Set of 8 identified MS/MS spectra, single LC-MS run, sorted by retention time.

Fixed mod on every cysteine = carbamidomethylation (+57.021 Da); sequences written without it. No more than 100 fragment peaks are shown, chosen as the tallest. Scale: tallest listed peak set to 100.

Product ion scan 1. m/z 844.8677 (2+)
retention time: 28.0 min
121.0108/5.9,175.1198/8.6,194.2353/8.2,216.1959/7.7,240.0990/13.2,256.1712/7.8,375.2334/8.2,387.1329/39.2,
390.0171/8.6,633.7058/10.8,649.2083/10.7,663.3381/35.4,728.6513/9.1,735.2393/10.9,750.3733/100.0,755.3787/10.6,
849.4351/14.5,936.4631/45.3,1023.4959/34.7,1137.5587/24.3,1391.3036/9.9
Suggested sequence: EQM[+15.9949]M[+15.9949]NSSVSSGSGSLR (high)
Theoretical neutral mass: 1687.7141 Da
Taxon: Mus musculus
Order not shown by the fragments: E1-M4, S10-G13, S14-L15
Marked peaks: 175.1198 -> y1 | 240.0990 -> b2-H2O | 375.2334 -> y3 | 387.1329 -> b3-H2O | 649.2083 -> b5-NH3 | 663.3381 -> y7 | 735.2393 -> b6-H2O | 750.3733 -> y8 | 849.4351 -> y9 | 936.4631 -> y10 | 1023.4959 -> y11 | 1137.5587 -> y12

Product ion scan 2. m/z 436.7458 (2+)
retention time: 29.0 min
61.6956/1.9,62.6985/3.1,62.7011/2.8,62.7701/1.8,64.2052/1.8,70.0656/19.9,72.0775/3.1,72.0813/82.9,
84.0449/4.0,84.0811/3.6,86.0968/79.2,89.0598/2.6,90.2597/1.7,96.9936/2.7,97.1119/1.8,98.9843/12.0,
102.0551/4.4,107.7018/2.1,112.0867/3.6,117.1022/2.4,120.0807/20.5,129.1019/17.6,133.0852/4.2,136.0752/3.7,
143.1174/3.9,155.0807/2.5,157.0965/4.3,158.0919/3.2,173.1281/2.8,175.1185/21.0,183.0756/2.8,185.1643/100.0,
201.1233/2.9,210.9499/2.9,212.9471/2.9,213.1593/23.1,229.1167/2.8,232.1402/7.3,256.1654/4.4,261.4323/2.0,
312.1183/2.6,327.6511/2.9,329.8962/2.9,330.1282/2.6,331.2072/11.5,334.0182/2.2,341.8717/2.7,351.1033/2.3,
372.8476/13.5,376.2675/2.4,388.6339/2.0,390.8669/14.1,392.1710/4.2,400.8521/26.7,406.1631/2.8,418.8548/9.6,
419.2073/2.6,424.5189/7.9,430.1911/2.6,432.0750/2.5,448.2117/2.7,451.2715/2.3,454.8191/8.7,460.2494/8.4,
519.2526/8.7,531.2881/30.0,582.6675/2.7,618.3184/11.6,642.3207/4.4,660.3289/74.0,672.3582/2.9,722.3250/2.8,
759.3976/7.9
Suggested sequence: LVEAEVGR (high)
Theoretical neutral mass: 871.4763 Da
Taxon: Mus musculus
Order not shown by the fragments: none
Marked peaks: 72.0813 -> immonium V | 84.0449 -> immonium E-H2O | 86.0968 -> immonium L/I | 102.0551 -> immonium E | 112.0867 -> immonium R-NH3 | 129.1019 -> internal VG-CO | 157.0965 -> internal VG | 158.0919 -> y1-NH3 | 175.1185 -> y1 | 185.1643 -> a2 | 201.1233 -> internal VE-CO | 213.1593 -> b2 | 229.1167 -> internal VE | 232.1402 -> y2 | 312.1183 -> internal EAE-H2O | 330.1282 -> internal EAE | 331.2072 -> y3 | 460.2494 -> y4 | 531.2881 -> y5 | 642.3207 -> y6-H2O | 660.3289 -> y6 | 759.3976 -> y7

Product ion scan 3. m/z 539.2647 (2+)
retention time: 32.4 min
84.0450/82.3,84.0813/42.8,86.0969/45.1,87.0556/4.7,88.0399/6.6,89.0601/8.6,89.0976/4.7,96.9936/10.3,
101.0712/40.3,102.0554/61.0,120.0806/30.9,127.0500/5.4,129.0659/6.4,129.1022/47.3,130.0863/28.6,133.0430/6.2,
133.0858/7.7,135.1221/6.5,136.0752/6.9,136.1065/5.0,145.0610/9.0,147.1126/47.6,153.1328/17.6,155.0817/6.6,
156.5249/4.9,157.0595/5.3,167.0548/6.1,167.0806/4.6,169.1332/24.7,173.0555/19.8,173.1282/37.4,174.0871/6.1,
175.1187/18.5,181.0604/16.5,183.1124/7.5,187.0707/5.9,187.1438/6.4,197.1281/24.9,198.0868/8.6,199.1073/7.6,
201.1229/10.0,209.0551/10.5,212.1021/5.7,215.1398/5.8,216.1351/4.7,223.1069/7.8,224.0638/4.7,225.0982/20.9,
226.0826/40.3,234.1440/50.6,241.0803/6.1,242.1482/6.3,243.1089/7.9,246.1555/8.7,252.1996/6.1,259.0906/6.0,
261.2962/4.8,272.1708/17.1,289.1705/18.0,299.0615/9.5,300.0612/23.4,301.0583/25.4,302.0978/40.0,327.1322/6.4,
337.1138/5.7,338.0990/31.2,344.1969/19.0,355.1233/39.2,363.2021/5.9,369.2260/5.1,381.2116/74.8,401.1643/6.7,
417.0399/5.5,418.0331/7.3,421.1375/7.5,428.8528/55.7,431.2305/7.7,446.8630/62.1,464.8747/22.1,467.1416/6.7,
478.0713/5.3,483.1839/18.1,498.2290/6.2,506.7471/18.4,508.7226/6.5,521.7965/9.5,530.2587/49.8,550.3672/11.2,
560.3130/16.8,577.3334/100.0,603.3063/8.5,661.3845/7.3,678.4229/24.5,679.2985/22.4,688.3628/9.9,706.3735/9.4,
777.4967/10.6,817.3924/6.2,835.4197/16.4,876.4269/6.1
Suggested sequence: QNEEPVFSK (high)
Theoretical neutral mass: 1076.5138 Da
Taxon: Mus musculus
Order not shown by the fragments: Q1-N2, P5-V6
Marked peaks: 84.0450 -> immonium E-H2O | 84.0813 -> immonium K-NH3 | 87.0556 -> immonium N | 101.0712 -> a1 | 102.0554 -> immonium E | 120.0806 -> immonium F | 129.1022 -> y1-H2O | 130.0863 -> y1-NH3 | 147.1126 -> y1 | 216.1351 -> y2-H2O | 225.0982 -> b2-H2O | 226.0826 -> b2-NH3 | 234.1440 -> y2 | 243.1089 -> b2 | 289.1705 -> y5++ | 344.1969 -> internal PVF | 355.1233 -> b3-NH3 | 363.2021 -> y3-H2O | 381.2116 -> y3 | 431.2305 -> internal PVFS | 483.1839 -> b4-H2O | 530.2587 -> precursor-H2O++ | 560.3130 -> y5-NH3 | 577.3334 -> y5 | 679.2985 -> b6-H2O | 688.3628 -> y6-H2O | 706.3735 -> y6 | 835.4197 -> y7

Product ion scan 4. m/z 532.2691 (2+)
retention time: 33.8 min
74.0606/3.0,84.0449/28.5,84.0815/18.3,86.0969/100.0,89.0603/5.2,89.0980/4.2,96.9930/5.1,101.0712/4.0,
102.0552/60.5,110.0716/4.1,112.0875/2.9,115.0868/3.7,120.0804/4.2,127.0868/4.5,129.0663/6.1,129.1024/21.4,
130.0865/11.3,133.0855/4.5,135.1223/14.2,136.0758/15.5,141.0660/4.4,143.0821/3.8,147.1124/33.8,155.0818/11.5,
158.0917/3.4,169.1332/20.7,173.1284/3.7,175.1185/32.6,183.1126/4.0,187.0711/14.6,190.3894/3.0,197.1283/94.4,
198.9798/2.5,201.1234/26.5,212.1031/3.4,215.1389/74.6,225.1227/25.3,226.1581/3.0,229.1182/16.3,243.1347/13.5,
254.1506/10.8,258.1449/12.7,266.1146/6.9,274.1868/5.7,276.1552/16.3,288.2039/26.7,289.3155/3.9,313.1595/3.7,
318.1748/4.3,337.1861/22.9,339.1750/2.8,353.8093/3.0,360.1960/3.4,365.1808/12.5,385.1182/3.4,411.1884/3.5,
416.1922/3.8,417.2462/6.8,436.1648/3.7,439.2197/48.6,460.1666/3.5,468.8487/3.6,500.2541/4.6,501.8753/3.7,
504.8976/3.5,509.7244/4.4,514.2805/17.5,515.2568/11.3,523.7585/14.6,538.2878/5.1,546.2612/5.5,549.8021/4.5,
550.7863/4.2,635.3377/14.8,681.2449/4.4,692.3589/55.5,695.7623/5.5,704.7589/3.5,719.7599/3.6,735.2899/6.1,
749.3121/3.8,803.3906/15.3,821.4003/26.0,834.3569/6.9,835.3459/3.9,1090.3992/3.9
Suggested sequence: ELEGPVYEK (high)
Theoretical neutral mass: 1062.5233 Da
Taxon: Mus musculus
Order not shown by the fragments: E1-L2
Marked peaks: 84.0449 -> immonium E-H2O | 84.0815 -> immonium K-NH3 | 86.0969 -> immonium L/I | 102.0552 -> a1 | 127.0868 -> internal GP-CO | 129.1024 -> y1-H2O | 130.0865 -> y1-NH3 | 136.0758 -> immonium Y | 147.1124 -> y1 | 155.0818 -> internal GP | 169.1332 -> internal PV-CO | 187.0711 -> internal EG | 197.1283 -> internal PV | 215.1389 -> a2 | 225.1227 -> b2-H2O | 243.1347 -> b2 | 254.1506 -> internal GPV | 258.1449 -> y2-H2O | 276.1552 -> y2 | 318.1748 -> y5++ | 411.1884 -> b4-H2O | 439.2197 -> y3 | 523.7585 -> precursor-NH3++ | 538.2878 -> y4 | 635.3377 -> y5 | 692.3589 -> y6 | 803.3906 -> y7-H2O | 821.4003 -> y7

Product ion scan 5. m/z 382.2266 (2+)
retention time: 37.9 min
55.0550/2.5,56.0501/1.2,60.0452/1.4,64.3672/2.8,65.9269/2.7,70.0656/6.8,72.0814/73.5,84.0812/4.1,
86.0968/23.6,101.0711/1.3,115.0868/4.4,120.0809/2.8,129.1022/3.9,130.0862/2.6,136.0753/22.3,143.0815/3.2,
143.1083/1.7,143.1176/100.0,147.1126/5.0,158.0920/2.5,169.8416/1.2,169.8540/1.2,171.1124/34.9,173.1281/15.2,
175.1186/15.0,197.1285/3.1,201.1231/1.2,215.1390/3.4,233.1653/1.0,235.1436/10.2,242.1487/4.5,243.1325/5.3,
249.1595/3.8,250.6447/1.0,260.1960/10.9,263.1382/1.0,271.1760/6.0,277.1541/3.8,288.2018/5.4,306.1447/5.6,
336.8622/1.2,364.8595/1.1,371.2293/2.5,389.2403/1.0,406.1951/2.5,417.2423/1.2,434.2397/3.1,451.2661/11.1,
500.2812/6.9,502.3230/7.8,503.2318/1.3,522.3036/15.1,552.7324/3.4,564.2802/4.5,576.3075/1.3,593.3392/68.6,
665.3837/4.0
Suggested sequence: AVAAYLR (high)
Theoretical neutral mass: 762.4388 Da
Taxon: Mus musculus
Order not shown by the fragments: A1-V2
Marked peaks: 72.0814 -> immonium V | 86.0968 -> immonium L/I | 115.0868 -> internal AA-CO | 136.0753 -> immonium Y | 143.0815 -> internal AA | 143.1176 -> a2 | 158.0920 -> y1-NH3 | 171.1124 -> b2 | 175.1186 -> y1 | 242.1487 -> b3 | 249.1595 -> internal YL-CO | 271.1760 -> y2-NH3 | 277.1541 -> internal YL | 288.2018 -> y2 | 306.1447 -> internal AAY | 434.2397 -> y3-NH3 | 451.2661 -> y3 | 522.3036 -> y4 | 576.3075 -> y5-NH3 | 593.3392 -> y5

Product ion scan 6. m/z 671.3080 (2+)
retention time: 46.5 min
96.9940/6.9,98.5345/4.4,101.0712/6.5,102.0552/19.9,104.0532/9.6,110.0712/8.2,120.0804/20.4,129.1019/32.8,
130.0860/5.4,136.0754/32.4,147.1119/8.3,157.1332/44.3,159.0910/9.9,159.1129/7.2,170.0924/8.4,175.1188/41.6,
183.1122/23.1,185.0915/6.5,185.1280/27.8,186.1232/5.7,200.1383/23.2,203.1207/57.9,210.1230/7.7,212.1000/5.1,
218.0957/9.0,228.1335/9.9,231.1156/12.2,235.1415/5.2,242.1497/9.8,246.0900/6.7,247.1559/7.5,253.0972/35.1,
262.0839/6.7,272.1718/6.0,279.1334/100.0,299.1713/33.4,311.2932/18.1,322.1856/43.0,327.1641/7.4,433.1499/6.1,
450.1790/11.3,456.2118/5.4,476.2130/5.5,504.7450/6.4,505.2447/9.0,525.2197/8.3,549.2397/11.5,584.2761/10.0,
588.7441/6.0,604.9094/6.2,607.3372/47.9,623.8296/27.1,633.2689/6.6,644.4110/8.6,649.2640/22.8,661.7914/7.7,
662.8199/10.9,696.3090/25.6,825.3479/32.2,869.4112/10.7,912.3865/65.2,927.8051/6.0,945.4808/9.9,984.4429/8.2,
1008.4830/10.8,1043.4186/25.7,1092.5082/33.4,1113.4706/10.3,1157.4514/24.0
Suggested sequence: ALNMSEFVCDR (fairly high)
Theoretical neutral mass: 1340.5853 Da
Taxon: Mus musculus
Order not shown by the fragments: A1-L2, C9-D10
Marked peaks: 102.0552 -> immonium E | 104.0532 -> immonium M | 120.0804 -> immonium F | 157.1332 -> a2 | 175.1188 -> y1 | 185.1280 -> b2 | 299.1713 -> b3 | 433.1499 -> y3-NH3 | 450.1790 -> y3 | 549.2397 -> y4 | 696.3090 -> y5 | 825.3479 -> y6 | 912.3865 -> y7 | 1043.4186 -> y8 | 1157.4514 -> y9

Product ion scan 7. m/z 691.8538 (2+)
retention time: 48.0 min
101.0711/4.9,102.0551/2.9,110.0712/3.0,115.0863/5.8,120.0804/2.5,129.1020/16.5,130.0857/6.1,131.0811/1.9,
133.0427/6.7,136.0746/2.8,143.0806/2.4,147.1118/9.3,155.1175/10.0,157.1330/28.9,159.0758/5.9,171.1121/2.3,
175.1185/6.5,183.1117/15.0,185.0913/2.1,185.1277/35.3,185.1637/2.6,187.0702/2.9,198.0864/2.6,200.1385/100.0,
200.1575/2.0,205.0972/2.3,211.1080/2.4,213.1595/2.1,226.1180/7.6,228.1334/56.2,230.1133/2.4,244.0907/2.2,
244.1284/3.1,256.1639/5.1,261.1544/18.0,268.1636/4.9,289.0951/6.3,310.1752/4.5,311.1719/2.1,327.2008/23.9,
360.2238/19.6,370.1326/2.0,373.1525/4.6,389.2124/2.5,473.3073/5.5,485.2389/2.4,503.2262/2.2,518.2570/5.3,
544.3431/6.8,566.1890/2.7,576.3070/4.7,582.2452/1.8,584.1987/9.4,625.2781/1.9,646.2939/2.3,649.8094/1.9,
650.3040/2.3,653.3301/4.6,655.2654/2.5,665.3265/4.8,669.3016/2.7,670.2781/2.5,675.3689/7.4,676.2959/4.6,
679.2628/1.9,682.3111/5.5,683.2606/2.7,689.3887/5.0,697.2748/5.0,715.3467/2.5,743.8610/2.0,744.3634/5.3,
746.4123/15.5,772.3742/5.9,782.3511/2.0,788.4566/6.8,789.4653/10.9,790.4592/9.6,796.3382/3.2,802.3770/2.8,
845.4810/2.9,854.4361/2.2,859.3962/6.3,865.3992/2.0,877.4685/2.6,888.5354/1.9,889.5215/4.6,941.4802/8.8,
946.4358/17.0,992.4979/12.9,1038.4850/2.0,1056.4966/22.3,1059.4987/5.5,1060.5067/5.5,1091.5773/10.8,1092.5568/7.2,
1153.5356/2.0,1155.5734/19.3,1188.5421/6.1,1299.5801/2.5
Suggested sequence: NLVDSYM[+15.9949]AIVNK (high)
Theoretical neutral mass: 1381.6912 Da
Taxon: Mus musculus
Order not shown by the fragments: N1-L2, Y6-M7
Marked peaks: 129.1020 -> y1-H2O | 130.0857 -> y1-NH3 | 136.0746 -> immonium Y | 147.1118 -> y1 | 185.1637 -> internal LV-CO | 200.1385 -> a2 | 211.1080 -> b2-NH3 | 213.1595 -> internal LV | 228.1334 -> b2 | 244.1284 -> y2-NH3 | 261.1544 -> y2 | 310.1752 -> b3-NH3 | 327.2008 -> b3 | 360.2238 -> y3 | 473.3073 -> y4 | 544.3431 -> y5 | 854.4361 -> y7 | 877.4685 -> y8-CH4SO | 941.4802 -> y8 | 992.4979 -> y9-CH4SO | 1038.4850 -> y9-H2O | 1056.4966 -> y9 | 1155.5734 -> y10
Likely interfering peptide: LAASGEGGLQELSGHFENQK (3+, m/z 691.33): 185.1277 -> b2 | 256.1639 -> b3 | 389.2124 -> y3 | 518.2570 -> y4 | 665.3265 -> y5 | 802.3770 -> y6 | 859.3962 -> y7 | 946.4358 -> y8

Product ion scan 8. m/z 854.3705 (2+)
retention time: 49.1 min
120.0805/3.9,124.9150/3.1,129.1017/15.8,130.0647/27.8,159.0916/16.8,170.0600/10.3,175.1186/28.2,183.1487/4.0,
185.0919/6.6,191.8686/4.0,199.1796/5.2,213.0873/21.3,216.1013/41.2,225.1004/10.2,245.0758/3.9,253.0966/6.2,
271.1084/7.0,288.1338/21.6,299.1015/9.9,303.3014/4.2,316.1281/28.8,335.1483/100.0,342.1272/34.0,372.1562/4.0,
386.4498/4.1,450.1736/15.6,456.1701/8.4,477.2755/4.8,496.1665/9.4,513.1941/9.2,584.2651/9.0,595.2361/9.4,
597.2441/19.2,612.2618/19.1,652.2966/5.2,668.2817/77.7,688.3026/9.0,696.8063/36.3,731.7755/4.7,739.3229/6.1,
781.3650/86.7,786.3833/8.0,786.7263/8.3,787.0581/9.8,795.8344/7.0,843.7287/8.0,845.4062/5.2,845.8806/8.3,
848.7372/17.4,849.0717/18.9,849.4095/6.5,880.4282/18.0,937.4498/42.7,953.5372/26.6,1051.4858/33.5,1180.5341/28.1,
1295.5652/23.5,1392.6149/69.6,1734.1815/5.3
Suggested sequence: WEPDENGVIAFDCR (high)
Theoretical neutral mass: 1706.7359 Da
Taxon: Mus musculus
Order not shown by the fragments: W1-E2
Marked peaks: 120.0805 -> immonium F | 159.0916 -> immonium W | 175.1186 -> y1 | 185.0919 -> internal PD-CO | 213.0873 -> internal PD | 245.0758 -> internal DE | 288.1338 -> a2 | 316.1281 -> b2 | 335.1483 -> y2 | 342.1272 -> internal EPD | 450.1736 -> y3 | 456.1701 -> internal PDEN | 513.1941 -> internal PDENG | 597.2441 -> y4 | 612.2618 -> internal PDENGV | 668.2817 -> y5 | 688.3026 -> y12-NH3++ | 696.8063 -> y12++ | 781.3650 -> y6 | 880.4282 -> y7 | 937.4498 -> y8 | 1051.4858 -> y9 | 1180.5341 -> y10 | 1295.5652 -> y11 | 1392.6149 -> y12

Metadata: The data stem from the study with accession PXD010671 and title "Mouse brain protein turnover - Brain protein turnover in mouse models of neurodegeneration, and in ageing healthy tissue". The sample analysed here came from Mus musculus. Experimental condition: medium: heavy lysine (13C6-lysine) diet. Digest: trypsin. Fragment spectra were generated by HCD and measured on Q Exactive.